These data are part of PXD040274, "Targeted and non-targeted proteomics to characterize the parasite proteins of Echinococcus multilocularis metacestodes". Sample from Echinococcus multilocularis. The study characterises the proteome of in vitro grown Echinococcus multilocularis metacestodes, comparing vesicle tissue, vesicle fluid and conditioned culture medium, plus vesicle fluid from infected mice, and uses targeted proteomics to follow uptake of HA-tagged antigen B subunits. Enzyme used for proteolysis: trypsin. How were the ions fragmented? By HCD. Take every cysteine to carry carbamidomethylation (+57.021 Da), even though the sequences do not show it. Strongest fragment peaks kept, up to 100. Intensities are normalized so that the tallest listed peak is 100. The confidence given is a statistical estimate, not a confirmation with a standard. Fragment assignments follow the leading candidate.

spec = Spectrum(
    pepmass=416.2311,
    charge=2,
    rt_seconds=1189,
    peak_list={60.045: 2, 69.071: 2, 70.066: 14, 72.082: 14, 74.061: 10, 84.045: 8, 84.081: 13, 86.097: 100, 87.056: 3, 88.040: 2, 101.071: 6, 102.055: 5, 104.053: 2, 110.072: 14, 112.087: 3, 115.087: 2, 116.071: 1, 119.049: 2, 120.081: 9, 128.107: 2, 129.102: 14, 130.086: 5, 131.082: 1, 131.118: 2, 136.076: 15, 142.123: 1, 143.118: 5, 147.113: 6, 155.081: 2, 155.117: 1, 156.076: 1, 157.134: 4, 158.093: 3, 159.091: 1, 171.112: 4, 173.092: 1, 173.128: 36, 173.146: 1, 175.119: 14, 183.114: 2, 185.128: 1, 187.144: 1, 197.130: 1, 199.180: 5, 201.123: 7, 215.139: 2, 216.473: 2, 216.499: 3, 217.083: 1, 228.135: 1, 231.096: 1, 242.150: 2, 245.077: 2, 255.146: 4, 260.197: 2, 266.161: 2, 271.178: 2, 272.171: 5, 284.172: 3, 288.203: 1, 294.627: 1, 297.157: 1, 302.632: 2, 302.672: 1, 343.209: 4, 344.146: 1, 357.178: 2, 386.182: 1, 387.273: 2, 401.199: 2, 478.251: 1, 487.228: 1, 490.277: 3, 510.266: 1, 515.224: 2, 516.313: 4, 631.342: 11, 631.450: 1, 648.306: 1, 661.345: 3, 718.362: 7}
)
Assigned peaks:
* 86.097 = Imm-L/I
* 173.128 = a2
* 72.082 = Imm-V
* 175.119 = y1
* 631.342 = y5
* 74.061 = a1
* 84.045 = Imm-E-H2O
* 201.123 = b2
* 102.055 = Imm-E
* 516.313 = y4
* 112.087 = Imm-R-NH3
* 158.093 = y1-NH3
* 387.273 = y3
* 183.114 = b2-H2O
* 245.077 = int DE
* 271.178 = y2-NH3
* 88.040 = Imm-D
* 344.146 = int VDE
* 288.203 = y2
* 217.083 = int DE-CO
Best match: TVDEVLR
Reliability: secure
Explained intensity: 52%
Bond coverage: 5 of 6
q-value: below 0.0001
Precursor neutral mass: 830.448 Da
Order not shown by the fragments: T1-V2